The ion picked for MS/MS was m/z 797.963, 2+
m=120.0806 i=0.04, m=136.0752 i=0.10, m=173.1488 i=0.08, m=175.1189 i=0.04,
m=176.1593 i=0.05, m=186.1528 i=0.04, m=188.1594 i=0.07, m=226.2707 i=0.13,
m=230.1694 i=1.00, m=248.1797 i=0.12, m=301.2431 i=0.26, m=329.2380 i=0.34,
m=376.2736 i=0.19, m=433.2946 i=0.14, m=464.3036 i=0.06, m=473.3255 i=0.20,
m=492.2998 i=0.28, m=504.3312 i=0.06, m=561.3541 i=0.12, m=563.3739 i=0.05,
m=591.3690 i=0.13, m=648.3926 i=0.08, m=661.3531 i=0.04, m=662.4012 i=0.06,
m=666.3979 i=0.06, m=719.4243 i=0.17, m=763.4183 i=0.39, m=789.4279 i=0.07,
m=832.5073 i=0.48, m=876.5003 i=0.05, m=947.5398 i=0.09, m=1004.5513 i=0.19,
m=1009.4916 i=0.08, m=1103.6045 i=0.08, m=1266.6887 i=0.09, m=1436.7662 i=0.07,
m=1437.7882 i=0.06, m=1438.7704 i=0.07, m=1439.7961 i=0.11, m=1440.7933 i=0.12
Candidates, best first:
1. [TMT6plex]-VYVGN[Deamidated]LGTGAGK[TMT6plex]: confident
Formula: C66[13C]8H121N15[15N]2O21 | Calculated monoisotopic mass: 1593.9132 Da | Backbone bonds with an ion: 11 of 11 | Organism: Homo sapiens | Neutral mass: 1593.911 Da
Interpreted peaks: y1 (376.2736); y2 (433.2946); y3 (504.3312); y4 (561.3541); y5 (662.4012); y6 (719.4243); y7 (832.5073); y8 (947.5398); y9 (1004.5513); y11 (1266.6887); b1 (329.2380); b2 (492.2998); b3 (591.3690); b4 (648.3926); b5 (763.4183); b6 (876.5003); a1 (301.2431); a2 (464.3036); a3 (563.3739); Imm-Y (136.0752); intact tag (230.1694)

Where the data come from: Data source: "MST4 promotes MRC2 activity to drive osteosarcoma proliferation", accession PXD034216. Derived from Homo sapiens. Conditions of this sample: strain: SaOS-2; material: osteosarcoma cells; tmt mix: MST4 overexpression and empty vector control, three replicates each. The proteins were cleaved with trypsin. MS instrument: Orbitrap Fusion | fragmentation: HCD.